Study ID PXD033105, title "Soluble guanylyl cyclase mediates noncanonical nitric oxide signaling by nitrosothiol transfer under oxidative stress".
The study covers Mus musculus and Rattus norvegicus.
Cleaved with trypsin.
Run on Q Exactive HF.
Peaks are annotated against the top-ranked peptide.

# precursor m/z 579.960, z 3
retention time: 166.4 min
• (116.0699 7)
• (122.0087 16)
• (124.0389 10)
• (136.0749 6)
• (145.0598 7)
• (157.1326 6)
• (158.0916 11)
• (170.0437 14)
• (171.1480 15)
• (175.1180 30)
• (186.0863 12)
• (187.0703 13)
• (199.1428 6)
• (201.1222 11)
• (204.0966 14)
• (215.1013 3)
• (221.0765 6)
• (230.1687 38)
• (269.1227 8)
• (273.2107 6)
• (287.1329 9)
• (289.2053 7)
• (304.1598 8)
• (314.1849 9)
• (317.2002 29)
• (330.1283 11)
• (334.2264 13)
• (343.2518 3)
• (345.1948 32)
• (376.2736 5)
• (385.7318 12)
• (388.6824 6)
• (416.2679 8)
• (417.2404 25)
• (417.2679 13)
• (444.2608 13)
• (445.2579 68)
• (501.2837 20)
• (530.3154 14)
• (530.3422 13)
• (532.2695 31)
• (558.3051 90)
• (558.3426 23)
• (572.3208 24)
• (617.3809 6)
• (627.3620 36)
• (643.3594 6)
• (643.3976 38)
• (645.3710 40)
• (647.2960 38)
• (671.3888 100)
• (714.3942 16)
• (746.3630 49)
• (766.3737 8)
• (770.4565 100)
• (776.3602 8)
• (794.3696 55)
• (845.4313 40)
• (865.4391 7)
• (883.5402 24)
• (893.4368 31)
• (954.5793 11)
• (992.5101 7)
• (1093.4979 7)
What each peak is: 445.26 -> b2+; 794.37 -> b5+; 746.36 -> y6+; 645.37 -> b4+; 845.43 -> y7+; 647.30 -> y5+; 230.17 -> whole tag; 627.36 -> b4-H2O+; 532.27 -> y4+; 893.44 -> b6+; 175.12 -> y1+; 317.20 -> b1+; 417.24 -> y3+; 558.34 -> b3+; 171.15 -> int VV-CO; 530.34 -> a3+; 417.27 -> a2+; 158.09 -> y1-NH3+; 330.13 -> int VDD; 201.12 -> int LS; 287.13 -> y2-NH3+; 776.36 -> b5-H2O+; 304.16 -> y2+; 766.37 -> a5+; 1093.50 -> y9+; 865.44 -> a6+; 289.21 -> a1+; 992.51 -> b7+; 199.14 -> int VV; 617.38 -> a4+; 215.10 -> int VD
Call: [TMT6plex]-SQLSC[Methylthio]VVVDDIER [99%]
Elemental formula: C69[13C]4H125N18[15N]O25S2
Monoisotopic mass: 1736.8640 Da
Share of listed intensity explained: 51%
Backbone bonds with an ion: 12 of 12
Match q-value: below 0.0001
Observed mass: 1736.858 Da